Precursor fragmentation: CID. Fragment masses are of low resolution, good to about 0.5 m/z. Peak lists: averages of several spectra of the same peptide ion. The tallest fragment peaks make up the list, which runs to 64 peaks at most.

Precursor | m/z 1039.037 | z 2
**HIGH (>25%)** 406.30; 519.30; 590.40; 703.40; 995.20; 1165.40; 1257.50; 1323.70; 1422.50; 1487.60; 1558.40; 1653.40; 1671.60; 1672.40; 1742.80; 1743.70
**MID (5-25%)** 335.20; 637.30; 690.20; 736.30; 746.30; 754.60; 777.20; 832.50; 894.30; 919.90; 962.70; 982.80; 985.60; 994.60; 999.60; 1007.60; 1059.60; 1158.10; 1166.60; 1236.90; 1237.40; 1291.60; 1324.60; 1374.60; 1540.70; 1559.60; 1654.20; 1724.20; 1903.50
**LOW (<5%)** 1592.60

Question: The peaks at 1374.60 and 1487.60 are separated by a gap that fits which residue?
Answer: The distance between the peaks is 113.00, which fits the residue mass of leucine or isoleucine (L/I), 113.08.

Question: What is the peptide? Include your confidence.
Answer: DLIITVVSAM(ox)GEEIALAC(cam)R
ID confidence: firm, 99%

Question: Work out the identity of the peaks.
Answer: 1671.60 b16+; 519.30 y4+; 1323.70 y12+; 1165.40 y10+; 1672.40 b16+ isotope; 1742.80 b17+; 406.30 y3+; 590.40 y5+; 703.40 y6+; 1743.70 b17+ isotope; 1487.60 b14+; 1422.50 y13+; 832.50 y7+; 1374.60 b13+; 1059.60 b10+; 1166.60 y10+ isotope; 1540.70 b15-H2O+; 1324.60 y12+ isotope; 736.30 b7-H2O+; 754.60 b7+; 637.30 b6-H2O+; 335.20 y2+

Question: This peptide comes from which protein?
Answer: Eukaryotic translation initiation factor 5A-2 (tif51b, Q9UST4), residues 146 to 164.

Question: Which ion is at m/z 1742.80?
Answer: m/z 1742.80 is due to b17+, that is, the first 17 residues (DLIITVVSAMGEEIALA), charge 1+.

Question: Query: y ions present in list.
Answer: y2, y3, y4, y5, y6, y7, y10, y12 and y13.